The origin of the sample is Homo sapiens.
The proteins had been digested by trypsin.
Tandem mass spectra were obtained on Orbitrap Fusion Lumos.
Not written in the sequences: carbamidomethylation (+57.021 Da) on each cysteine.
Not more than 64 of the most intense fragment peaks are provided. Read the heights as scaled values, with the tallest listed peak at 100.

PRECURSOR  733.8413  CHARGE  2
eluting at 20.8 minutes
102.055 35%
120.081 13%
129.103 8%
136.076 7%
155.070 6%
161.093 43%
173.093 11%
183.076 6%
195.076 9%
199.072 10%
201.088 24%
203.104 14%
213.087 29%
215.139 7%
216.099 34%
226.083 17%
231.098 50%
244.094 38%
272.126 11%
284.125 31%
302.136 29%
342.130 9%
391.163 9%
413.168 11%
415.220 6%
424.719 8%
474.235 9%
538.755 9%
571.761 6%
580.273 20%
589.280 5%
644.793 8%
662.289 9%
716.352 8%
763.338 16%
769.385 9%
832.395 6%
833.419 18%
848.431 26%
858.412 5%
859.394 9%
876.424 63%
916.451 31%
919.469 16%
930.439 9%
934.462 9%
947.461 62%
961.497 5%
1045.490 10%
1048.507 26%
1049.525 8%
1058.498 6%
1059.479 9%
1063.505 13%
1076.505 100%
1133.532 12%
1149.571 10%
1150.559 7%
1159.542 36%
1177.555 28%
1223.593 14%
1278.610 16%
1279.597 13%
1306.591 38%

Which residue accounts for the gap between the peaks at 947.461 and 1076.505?
They sit 129.044 apart, and that matches glutamate (E) (residue mass 129.043).

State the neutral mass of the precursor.
Evaluating 2 × (m/z − 1.00728) gives 1465.668 Da.

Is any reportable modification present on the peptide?
No, none.

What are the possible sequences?
NEFDRTIAETEAA (confidence 99%)

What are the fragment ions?
161.093 is y2; 961.497 is y9; 1223.593 is y11; 244.094 is b2; 391.163 is b3; 662.289 is b5; 763.338 is b6; 876.424 is b7; 947.461 is b8; 474.235 is b8(2+); 1076.505 is b9; 538.755 is b9(2+); 1177.555 is b10; 589.280 is b10(2+); 1306.591 is b11; 272.126 is y3-18; 226.083 is b2-18; 858.412 is b7-18; 859.394 is b7-17; 930.439 is b8-17; 1058.498 is b9-18; 1059.479 is b9-17; 1159.542 is b10-18; 580.273 is b10-18(2+); 644.793 is b11-18(2+); 216.099 is a2; 848.431 is a7; 919.469 is a8; 1048.507 is a9; 173.093 is int. AE-28; 183.076 is int. AE-18; 201.088 is int. AE; 203.104 is int. ET-28; 213.087 is int. ET-18; 215.139 is int. TI; 231.098 is int. ET; 284.125 is int. AET-18; 302.136 is int. AET; 415.220 is int. TIAE; 102.055 is Imm-E; 120.081 is Imm-F

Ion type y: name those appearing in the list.
y2, y9 and y11.

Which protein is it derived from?
Microtubule nucleation factor SSNA1 (SSNA1, O43805), residues 69 to 81.

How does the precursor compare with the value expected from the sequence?
The computed m/z is 733.8415; the error is therefore -0.3 ppm.